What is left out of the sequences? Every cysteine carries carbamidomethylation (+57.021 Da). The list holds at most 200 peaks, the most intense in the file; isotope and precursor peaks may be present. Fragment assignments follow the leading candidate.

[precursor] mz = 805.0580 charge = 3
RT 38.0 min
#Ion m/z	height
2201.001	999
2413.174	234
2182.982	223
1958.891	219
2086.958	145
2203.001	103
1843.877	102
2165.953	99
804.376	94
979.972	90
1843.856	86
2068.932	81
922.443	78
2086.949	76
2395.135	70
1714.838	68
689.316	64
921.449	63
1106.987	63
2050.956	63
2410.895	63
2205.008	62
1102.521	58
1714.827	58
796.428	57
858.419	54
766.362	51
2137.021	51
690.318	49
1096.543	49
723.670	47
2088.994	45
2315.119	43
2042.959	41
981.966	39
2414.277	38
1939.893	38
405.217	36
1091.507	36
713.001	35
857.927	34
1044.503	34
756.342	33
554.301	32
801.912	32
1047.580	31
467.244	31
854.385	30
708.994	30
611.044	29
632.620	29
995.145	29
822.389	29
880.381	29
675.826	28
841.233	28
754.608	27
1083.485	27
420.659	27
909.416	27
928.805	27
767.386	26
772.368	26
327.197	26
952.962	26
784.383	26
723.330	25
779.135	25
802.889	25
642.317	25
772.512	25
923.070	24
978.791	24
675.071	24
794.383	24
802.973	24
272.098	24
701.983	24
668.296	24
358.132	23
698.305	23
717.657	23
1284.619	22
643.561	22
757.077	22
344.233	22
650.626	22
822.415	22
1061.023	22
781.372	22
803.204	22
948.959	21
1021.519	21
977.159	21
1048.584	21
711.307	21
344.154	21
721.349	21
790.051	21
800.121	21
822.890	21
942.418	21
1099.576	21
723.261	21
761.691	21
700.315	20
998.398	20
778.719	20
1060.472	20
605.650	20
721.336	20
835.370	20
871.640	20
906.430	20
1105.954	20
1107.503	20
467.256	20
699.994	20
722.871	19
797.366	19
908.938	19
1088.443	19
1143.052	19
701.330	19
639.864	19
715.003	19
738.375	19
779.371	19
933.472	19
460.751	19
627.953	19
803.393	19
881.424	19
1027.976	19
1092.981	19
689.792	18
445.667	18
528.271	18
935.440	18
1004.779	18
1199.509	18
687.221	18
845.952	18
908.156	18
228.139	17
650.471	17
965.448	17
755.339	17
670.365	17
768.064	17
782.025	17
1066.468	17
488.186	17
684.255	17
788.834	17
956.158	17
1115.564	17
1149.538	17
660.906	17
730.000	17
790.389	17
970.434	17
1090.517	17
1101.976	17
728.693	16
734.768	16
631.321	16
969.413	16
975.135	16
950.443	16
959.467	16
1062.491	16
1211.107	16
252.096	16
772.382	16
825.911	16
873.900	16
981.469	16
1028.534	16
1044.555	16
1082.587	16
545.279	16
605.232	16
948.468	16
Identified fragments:
y7	796.428
y8 +H	933.472
y8(2+)	467.244
y9 +Y	1096.543
y13(2+)	822.389
y14 +A	1714.827
y14(2+)	857.927
y15 +E	1843.877
y15(2+)	922.443
y16 +D	1958.891
y16(2+)	979.972
y17 +Q	2086.958
y18 +N	2201.001
b3 +VIN	327.197
b18(2+)	1090.517
y17-18	2068.932
y18-18	2182.982
b15-17	1843.856
y13(2+) M+1	822.890
Proposed sequence: VINQDEALM[+15.9949]TWYHKDFATSK [0.90]
Precursor error: +4.2 ppm; Explained intensity: 34%; From protein: Peptidase S8 (D1632_14605, A0A3M7L7S0); Position in protein: 26-45; Protein's organism: Chryseobacterium nematophagum

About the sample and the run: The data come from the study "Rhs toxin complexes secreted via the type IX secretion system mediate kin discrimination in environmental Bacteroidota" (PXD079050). Sample species: Chryseobacterium nematophagum. The sample: material: culture supernatant (secreted proteins); time: overnight culture; extract: TCA precipitation. The proteins had been digested by trypsin. The mass spectrometer used for acquisition was timsTOF HT.